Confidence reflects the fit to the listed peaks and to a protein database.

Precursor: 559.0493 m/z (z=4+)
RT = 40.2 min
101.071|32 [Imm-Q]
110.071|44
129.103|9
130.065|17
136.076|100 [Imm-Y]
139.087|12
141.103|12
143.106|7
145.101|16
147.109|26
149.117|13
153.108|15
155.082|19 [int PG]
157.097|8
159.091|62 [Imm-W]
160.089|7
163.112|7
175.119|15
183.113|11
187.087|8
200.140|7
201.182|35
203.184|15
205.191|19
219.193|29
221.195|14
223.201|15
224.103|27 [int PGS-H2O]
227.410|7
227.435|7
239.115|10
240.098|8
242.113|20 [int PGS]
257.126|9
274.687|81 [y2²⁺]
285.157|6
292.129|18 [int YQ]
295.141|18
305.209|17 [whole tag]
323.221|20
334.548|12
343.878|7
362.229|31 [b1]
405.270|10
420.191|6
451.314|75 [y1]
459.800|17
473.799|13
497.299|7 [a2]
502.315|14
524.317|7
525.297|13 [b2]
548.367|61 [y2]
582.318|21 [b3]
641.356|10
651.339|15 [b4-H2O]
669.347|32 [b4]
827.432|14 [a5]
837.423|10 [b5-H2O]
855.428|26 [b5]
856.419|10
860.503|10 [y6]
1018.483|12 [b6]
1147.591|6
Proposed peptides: {"[iTRAQ8plex]-GYGSWYQQVPGSAPK[iTRAQ8plex]": "99%"}
PTMs: an iTRAQ 8-plex tag on the N-terminus and an iTRAQ 8-plex tag on K15
Molecular formula: C89[13C]14H153N25[15N]2O28
Mass error: -4.8 ppm
Matched intensity: 56%
Backbone bonds with an ion: 9 of 14
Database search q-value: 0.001
From protein: Ig-like domain-containing protein (A0A452E8D3)
Protein positions: 51-65
Organism: Capra hircus

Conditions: The sample was prepared from Capra hircus. The digest was prepared with trypsin. Source instrument: Q Exactive HF.